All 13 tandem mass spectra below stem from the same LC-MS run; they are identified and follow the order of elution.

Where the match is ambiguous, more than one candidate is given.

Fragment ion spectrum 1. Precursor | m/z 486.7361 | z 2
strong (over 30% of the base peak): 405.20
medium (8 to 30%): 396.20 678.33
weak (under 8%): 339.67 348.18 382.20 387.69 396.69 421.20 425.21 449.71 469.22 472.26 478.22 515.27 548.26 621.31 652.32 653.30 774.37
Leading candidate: GYGGGRSYR
Confidence: 90%
Peak assignments: 339.67 [y6-NH3(2+)] | 348.18 [y6(2+)] | 425.21 [y3] | 449.71 [y8-NH3(2+)] | 478.22 [precursor-NH3(2+)] | 548.26 [b6] | 621.31 [y5-NH3] | 678.33 [y6-NH3]

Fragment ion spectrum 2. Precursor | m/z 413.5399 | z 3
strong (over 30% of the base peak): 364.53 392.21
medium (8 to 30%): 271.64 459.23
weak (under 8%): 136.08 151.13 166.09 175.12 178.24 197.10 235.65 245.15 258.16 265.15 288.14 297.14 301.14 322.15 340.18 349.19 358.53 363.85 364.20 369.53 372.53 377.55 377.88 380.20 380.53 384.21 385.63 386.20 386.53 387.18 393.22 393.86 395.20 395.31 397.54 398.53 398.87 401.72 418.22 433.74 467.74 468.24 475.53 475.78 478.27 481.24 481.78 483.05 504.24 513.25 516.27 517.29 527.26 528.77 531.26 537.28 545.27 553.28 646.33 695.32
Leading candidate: GRFGVERDRM[+15.9949]
Confidence: 90%
Peak assignments: 197.10 [b2-NH3] | 258.16 [y2-CH4SO] | 265.15 [y4-CH4SO(2+)] | 288.14 [y4-H2O(2+)] | 297.14 [y4(2+)] | 322.15 [y2] | 392.21 [precursor-CH4SO(3+)] | 401.72 [b7(2+)] | 418.22 [b4] | 459.23 [b8(2+)] | 481.24 [y8-CH4SO(2+)] | 504.24 [y8-H2O(2+)] | 513.25 [y8(2+)] | 517.29 [b5] | 528.77 [b9-NH3(2+)] | 537.28 [b9(2+)] | 646.33 [b6]

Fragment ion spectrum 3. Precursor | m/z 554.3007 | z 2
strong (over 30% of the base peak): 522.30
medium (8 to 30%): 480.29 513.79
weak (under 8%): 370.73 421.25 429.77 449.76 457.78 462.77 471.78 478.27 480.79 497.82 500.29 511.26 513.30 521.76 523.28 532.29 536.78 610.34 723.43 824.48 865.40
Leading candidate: RRNTVLTTM[+15.9949]
Confidence: 90%
Peak assignments: 370.73 [b6(2+)] | 421.25 [b7(2+)] | 462.77 [b8-H2O(2+)] | 471.78 [b8(2+)] | 522.30 [precursor-CH4SO(2+)] | 610.34 [b5-NH3] | 723.43 [b6-NH3] | 824.48 [b7-NH3]

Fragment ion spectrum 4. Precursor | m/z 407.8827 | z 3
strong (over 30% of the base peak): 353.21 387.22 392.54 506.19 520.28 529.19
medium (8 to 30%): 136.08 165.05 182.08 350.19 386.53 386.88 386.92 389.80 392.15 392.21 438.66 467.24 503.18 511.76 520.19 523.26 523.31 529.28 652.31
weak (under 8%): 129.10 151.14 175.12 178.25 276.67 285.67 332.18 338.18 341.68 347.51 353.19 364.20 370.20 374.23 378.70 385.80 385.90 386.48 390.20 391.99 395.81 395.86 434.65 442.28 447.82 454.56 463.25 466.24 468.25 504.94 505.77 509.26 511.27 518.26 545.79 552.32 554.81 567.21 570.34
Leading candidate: ARITQEGQRY
Confidence: 90%
Peak assignments: 136.08 [imm(Y)] | 182.08 [y1] | 276.67 [b5-H2O(2+)] | 285.67 [b5(2+)] | 338.18 [y2] | 341.68 [b6-NH3(2+)] | 350.19 [b6(2+)] | 378.70 [b7(2+)] | 442.28 [b4] | 466.24 [y3] | 523.26 [y4] | 552.32 [b5-H2O] | 570.34 [b5] | 652.31 [y5]

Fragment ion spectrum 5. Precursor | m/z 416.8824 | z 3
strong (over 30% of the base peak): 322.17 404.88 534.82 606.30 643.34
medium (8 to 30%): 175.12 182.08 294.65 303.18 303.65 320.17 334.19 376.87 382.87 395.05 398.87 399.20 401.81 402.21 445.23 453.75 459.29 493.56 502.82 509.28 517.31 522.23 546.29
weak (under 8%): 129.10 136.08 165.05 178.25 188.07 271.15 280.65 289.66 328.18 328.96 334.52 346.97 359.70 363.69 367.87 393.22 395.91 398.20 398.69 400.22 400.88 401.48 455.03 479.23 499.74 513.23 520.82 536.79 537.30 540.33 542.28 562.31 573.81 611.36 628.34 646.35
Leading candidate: NRFSTPEQAAK
Confidence: 90%
Peak assignments: 129.10 [y1-H2O] | 271.15 [b2] | 294.65 [b5-H2O(2+)] | 303.65 [b5(2+)] | 322.17 [y6(2+)] | 363.69 [y7-H2O(2+)] | 546.29 [y5] | 606.30 [b5] | 643.34 [y6]

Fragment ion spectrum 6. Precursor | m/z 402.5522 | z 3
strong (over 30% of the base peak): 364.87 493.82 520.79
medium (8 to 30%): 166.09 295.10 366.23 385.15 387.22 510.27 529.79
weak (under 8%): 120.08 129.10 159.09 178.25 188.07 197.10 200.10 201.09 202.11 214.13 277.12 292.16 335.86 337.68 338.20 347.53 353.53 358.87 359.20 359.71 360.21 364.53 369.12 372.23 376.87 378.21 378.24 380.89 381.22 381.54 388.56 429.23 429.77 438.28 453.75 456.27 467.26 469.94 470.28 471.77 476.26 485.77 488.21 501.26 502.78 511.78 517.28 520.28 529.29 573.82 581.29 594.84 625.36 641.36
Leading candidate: GRWPKKSAEF
Confidence: 90%
Peak assignments: 120.08 [imm(F)] | 159.09 [imm(W)] | 166.09 [y1] | 197.10 [b2-NH3] | 214.13 [b2] | 277.12 [y2-H2O] | 456.27 [b8(2+)] | 511.78 [b9-H2O(2+)] | 520.79 [b9(2+)] | 581.29 [y5] | 625.36 [b5] | 641.36 [internal PKKSAE]

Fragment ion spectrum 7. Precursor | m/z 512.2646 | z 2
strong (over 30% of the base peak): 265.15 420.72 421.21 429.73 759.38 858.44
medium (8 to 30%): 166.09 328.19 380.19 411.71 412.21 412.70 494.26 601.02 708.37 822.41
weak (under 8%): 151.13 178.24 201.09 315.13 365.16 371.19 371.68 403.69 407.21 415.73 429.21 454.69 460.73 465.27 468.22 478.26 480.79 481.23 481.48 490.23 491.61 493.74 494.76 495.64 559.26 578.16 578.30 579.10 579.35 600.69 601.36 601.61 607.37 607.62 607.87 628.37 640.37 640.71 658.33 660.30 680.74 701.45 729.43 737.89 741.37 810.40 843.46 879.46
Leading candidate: SRNSNTVVF
Confidence: 99%
Peak assignments: 166.09 [y1] | 265.15 [y2] | 371.19 [b7-H2O(2+)] | 371.68 [b7-NH3(2+)] | 380.19 [b7(2+)] | 420.72 [b8-H2O(2+)] | 421.21 [b8-NH3(2+)] | 429.73 [b8(2+)] | 465.27 [y4] | 559.26 [b5] | 660.30 [b6] | 741.37 [b7-H2O] | 759.38 [b7] | 858.44 [b8]

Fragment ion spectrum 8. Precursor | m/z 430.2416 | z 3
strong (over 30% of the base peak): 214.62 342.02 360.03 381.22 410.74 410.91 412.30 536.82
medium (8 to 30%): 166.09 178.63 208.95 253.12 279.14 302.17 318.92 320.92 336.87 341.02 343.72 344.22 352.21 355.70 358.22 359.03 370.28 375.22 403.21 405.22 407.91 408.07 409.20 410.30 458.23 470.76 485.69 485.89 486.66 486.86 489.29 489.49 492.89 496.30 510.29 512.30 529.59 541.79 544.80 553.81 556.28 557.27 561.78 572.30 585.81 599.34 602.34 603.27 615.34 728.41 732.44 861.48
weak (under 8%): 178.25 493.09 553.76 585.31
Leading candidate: RRDEIRPLSF
Confidence: 90%
Peak assignments: 166.09 [y1] | 214.62 [b3(2+)] | 253.12 [y2] | 279.14 [b4(2+)] | 358.22 [y6-NH3(2+)] | 405.22 [b6-NH3(2+)] | 510.29 [b8-NH3(2+)] | 553.81 [b9-NH3(2+)] | 557.27 [b4] | 732.44 [y6] | 861.48 [y7]

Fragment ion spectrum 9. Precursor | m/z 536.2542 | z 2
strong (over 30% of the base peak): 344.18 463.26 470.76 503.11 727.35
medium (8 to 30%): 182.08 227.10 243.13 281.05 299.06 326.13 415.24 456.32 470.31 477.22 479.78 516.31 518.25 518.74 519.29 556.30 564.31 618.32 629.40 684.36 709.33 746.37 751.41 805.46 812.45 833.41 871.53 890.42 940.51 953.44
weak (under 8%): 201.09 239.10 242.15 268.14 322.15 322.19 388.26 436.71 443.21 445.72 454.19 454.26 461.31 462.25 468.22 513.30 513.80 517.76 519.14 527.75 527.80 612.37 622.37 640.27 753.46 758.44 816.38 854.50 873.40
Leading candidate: QRFWGASGY
Confidence: 90%
Peak assignments: 182.08 [y1] | 239.10 [y2] | 268.14 [b2-NH3] | 326.13 [y3] | 436.71 [b8-H2O(2+)] | 445.72 [b8(2+)] | 454.19 [y5] | 618.32 [b4] | 640.27 [y6] | 746.37 [b6] | 816.38 [b7-NH3] | 833.41 [b7] | 873.40 [b8-NH3] | 890.42 [b8]
Probable second peptide in the scan: AELELQKQL (2+, m/z 536.31): 201.09 [b2] | 388.26 [y3] | 443.21 [b4] | 516.31 [y4] | 556.30 [b5] | 629.40 [y5] | 684.36 [b6] | 758.44 [y6] | 812.45 [b7] | 871.53 [y7] | 940.51 [b8]

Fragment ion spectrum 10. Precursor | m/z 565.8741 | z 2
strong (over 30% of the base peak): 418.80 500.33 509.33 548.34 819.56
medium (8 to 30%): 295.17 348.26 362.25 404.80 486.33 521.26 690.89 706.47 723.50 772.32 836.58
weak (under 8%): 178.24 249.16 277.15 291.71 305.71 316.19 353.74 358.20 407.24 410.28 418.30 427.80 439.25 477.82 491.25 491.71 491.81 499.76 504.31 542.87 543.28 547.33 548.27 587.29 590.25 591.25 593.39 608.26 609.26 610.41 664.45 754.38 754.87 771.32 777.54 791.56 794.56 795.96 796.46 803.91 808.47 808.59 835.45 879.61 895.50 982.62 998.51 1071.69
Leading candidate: RRLLALIYL
Confidence: 99%
Peak assignments: 277.15 [y2-H2O] | 295.17 [y2] | 305.71 [b5(2+)] | 353.74 [b6-NH3(2+)] | 362.25 [b6(2+)] | 410.28 [b7-NH3(2+)] | 418.80 [b7(2+)] | 491.81 [b8-NH3(2+)] | 500.33 [b8(2+)] | 593.39 [b5-NH3] | 610.41 [b5] | 706.47 [b6-NH3] | 723.50 [b6] | 808.59 [a7] | 819.56 [b7-NH3] | 836.58 [b7] | 982.62 [b8-NH3]

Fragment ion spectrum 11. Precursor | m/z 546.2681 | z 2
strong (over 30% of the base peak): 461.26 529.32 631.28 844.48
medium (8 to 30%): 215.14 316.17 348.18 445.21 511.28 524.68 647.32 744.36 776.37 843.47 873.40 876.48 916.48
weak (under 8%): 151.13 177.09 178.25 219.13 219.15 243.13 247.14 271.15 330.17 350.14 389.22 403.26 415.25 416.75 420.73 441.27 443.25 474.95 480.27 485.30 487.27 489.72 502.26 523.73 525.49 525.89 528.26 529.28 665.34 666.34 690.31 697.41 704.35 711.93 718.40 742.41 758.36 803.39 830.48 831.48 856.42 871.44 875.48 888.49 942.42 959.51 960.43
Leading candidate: AMIEGEIESL
Confidence: 99%
Peak assignments: 215.14 [internal IE-CO] | 219.13 [y2] | 243.13 [internal IE] | 316.17 [b3] | 330.17 [y3-H2O] | 348.18 [y3] | 443.25 [y4-H2O] | 445.21 [b4] | 461.26 [y4] | 631.28 [b6] | 647.32 [y6] | 744.36 [b7] | 758.36 [y7-H2O] | 776.37 [y7] | 871.44 [y8-H2O] | 873.40 [b8] | 942.42 [b9-H2O] | 960.43 [b9]

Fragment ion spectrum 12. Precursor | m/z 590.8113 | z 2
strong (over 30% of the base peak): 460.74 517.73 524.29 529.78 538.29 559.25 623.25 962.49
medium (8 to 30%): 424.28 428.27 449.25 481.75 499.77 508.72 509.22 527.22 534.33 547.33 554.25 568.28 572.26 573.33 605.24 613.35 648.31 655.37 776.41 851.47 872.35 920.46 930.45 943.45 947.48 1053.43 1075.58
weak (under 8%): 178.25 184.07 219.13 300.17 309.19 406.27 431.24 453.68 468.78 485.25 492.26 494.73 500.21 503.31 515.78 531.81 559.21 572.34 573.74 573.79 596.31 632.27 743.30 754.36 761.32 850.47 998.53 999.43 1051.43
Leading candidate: KLANWYWLS
Confidence: 99%
Peak assignments: 219.13 [y2] | 481.75 [b7(2+)] | 485.25 [internal LANW] | 529.78 [b8-NH3(2+)] | 538.29 [b8(2+)] | 568.28 [y4] | 596.31 [b5-NH3] | 613.35 [b5] | 754.36 [y5] | 776.41 [b6] | 962.49 [b7] | 1075.58 [b8]

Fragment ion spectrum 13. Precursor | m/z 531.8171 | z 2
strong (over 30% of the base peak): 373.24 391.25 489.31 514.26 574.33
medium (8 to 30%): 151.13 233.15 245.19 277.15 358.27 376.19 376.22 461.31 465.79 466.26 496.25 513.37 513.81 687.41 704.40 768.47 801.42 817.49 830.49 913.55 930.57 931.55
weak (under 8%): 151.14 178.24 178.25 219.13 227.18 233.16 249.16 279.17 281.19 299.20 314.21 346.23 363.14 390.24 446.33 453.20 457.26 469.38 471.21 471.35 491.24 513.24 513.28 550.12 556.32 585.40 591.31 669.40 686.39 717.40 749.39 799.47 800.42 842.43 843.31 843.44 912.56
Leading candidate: IYVLPMLTI
Confidence: 99%
Peak assignments: 233.15 [y2] | 249.16 [a2] | 277.15 [b2] | 346.23 [y3] | 376.22 [b3] | 461.31 [a4] | 489.31 [b4] | 556.32 [y5-H2O] | 574.33 [y5] | 669.40 [y6-H2O] | 687.41 [y6] | 717.40 [b6] | 768.47 [y7-H2O] | 830.49 [b7]

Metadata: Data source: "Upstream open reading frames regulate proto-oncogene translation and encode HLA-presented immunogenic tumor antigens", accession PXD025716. The sample comes from Homo sapiens. Sample conditions: material: CD34-enriched hematopoietic progenitor cells from mobilized blood; clinical group: benign (no hematological malignancy); extract: HLA class I peptides (W6/32 immunoaffinity); method: nano-LC-MS/MS, Orbitrap Fusion Lumos, CID, positive. These are peptides measured without any protease digest. MS/MS fragmentation: CID.